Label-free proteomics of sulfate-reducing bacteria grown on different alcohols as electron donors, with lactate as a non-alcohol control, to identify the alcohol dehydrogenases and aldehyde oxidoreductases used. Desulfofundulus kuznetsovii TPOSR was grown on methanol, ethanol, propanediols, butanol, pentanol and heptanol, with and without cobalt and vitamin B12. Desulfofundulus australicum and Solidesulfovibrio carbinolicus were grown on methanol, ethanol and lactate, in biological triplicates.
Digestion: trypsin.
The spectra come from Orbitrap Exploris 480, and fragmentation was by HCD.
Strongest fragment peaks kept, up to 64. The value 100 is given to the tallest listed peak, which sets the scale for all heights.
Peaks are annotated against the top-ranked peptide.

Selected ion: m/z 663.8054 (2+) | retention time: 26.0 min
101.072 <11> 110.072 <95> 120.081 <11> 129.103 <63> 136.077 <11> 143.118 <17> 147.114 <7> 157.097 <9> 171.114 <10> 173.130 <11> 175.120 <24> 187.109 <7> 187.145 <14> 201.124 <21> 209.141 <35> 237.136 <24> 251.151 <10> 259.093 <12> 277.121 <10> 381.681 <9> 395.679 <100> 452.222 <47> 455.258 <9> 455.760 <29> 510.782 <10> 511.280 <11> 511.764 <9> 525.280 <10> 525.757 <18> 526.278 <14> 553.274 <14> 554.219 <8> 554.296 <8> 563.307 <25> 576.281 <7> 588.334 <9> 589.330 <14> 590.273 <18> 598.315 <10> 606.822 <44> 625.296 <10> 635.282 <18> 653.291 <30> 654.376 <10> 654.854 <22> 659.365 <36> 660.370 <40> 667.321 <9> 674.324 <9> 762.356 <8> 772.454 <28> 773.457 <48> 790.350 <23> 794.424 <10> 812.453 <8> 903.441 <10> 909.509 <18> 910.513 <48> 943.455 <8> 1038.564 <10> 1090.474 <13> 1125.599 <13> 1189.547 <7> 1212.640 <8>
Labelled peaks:
- 110.072: imm(H)
- 120.081: imm(F)
- 209.141: a2
- 237.136: b2
- 259.093: y2-H2O
- 395.679: b7 2+
- 452.222: b8 2+
- 525.757: b9 2+
- 554.219: b5
- 590.273: b10 2+
- 625.296: a6
- 635.282: b6-H2O
- 653.291: b6
- 674.324: y5
- 762.356: a7
- 790.350: b7
- 903.441: b8
- 1090.474: y9
- 1189.547: y10
Leading candidate: HVDDSVHLFEE
Conf.: confident
PTMs: none | Formula: C58H83N15O21 | Precursor mass error: +5.6 ppm | Share of listed intensity explained: 39% | Bond coverage: 8 of 10 | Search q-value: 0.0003 | Protein match: Adenylyl-sulfate reductase subunit alpha (aprA, A0A4P6HRV0) | Protein positions: 112-122 | Neutral mass: 1325.596 Da | Order taken from the database: D3-S5